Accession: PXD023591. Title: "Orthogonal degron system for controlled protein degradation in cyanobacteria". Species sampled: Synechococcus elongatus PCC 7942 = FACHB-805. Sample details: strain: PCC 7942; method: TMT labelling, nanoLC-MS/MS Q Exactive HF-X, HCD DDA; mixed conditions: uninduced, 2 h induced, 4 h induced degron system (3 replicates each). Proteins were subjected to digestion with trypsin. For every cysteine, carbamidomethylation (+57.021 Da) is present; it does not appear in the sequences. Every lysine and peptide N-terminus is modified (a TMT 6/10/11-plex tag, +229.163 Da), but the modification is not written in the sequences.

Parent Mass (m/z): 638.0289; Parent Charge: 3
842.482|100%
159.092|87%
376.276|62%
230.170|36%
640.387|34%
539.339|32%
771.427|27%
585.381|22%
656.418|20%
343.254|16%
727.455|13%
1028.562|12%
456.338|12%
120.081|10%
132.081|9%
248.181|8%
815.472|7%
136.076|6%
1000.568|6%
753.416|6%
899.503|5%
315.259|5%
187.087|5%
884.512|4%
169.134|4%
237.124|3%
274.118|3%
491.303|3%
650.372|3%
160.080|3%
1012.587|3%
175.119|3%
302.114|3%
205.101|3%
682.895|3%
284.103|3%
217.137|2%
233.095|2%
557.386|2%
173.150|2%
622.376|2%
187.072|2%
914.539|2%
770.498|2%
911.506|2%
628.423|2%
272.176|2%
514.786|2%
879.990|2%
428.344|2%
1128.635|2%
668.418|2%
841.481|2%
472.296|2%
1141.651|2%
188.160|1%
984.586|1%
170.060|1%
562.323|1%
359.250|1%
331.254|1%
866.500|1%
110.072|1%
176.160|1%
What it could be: {"LIEAADWLMTYK": "99%"}
Theoretical neutral mass: 1911.0582 Da
Precursor error: +3.5 ppm
Share of listed intensity explained: 84%
Bond coverage: 11 of 11
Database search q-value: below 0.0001
Order taken from the database: none
Fragment ions:
376.276  y_1 +K
539.339  y_2 +Y
640.387  y_3 +T
771.427  y_4 +M
884.512  y_5 +L
343.254  b_1 +L
456.338  b_2 +I
585.381  b_3 +E
656.418  b_4 +A
727.455  b_5 +A
842.482  b_6 +D
1028.562  b_7 +W
1141.651  b_8 +L
359.250  y_1-NH3
622.376  y_3-H2O
753.416  y_4-H2O
866.500  y_5-H2O
315.259  a_1
428.344  a_2
557.386  a_3
628.423  a_4
1000.568  a_7
187.072  int(AD)
205.101  int(MT-CO)
233.095  int(MT)
274.118  int(DW-CO)
302.114  int(DW)
136.076  imm. Y
159.092  imm. W
230.170  whole tag